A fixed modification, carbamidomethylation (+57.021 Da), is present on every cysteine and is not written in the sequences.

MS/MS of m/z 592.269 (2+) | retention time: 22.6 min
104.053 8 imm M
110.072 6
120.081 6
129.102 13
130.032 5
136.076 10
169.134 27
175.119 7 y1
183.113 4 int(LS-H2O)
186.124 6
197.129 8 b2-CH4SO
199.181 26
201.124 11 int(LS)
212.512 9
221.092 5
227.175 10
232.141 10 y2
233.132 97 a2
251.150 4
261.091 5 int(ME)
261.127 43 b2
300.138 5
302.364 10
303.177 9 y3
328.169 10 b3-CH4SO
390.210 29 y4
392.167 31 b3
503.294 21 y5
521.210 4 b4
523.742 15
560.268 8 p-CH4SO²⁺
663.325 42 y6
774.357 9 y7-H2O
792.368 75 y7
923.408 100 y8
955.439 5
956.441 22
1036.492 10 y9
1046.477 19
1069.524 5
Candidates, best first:
1. M(+15.99)LMECLSAGR: 0.99
Modifications: oxidation on M1 | Molecular formula: C46H82N14O16S3 | Calculated mass: 1182.5195 Da | Bond coverage: 9 of 9 | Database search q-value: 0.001 | Order not fixed by the main ion series: none

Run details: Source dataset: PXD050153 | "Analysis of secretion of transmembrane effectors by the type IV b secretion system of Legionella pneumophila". organism=Legionella pneumophila. Digest: trypsin. Recorded with HCD fragmentation (instrument: Q Exactive).